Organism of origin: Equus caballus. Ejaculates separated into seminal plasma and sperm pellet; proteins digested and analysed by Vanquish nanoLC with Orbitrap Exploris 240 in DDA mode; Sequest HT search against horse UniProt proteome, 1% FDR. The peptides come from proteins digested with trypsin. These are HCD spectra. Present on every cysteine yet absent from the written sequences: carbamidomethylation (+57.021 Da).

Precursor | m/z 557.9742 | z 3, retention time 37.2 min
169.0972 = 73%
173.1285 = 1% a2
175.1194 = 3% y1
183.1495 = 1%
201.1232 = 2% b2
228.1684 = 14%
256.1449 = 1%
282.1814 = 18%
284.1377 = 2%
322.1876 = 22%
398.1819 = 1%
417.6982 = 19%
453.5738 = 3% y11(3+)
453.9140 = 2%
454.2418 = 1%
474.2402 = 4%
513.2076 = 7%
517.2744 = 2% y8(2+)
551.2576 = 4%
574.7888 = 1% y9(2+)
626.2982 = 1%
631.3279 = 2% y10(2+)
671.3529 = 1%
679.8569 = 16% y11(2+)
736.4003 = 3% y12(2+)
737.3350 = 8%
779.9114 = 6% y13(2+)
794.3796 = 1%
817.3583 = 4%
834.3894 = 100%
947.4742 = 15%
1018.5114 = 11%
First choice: ISLPLDSEERPFLR
Estimated confidence: 90%
Modifications: none | Formula: C75H122N20O23 | Calculated mass: 1670.8992 Da | Precursor mass error: +1.0 ppm | Cleavages seen: 7 of 13 | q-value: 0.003 | Protein match: Semaphorin-4B (SEMA4B, F6UP61) | Organism: Equus caballus